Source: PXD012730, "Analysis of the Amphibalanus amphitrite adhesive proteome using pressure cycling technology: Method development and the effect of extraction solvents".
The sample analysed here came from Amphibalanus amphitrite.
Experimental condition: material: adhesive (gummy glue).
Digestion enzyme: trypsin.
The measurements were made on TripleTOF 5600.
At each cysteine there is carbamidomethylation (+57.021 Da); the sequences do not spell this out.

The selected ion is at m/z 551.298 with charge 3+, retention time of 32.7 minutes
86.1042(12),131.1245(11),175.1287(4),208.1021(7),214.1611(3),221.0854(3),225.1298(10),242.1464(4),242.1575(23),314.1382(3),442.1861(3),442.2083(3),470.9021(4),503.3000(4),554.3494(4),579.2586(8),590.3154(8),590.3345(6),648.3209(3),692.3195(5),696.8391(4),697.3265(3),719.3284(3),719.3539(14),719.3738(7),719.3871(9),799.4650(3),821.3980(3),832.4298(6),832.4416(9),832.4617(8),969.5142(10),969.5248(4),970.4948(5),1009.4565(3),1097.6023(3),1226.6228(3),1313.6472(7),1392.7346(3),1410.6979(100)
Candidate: LQPSEQHIESTVQR [99%]
Intensity explained: 58%; Protein's organism: Amphibalanus amphitrite
Annotated peaks:
214.1611 a2
225.1298 b2-NH3
242.1464 b2
314.1382 internal PSE
470.9021 y12³⁺
503.3000 y4
579.2586 internal PSEQH
590.3345 y5
648.3209 y11-H2O²⁺
696.8391 y12-H2O²⁺
697.3265 y12-NH3²⁺
719.3738 y6
832.4617 y7
969.5142 y8
1097.6023 y9
1226.6228 y10
1313.6472 y11
1392.7346 y12-H2O
1410.6979 y12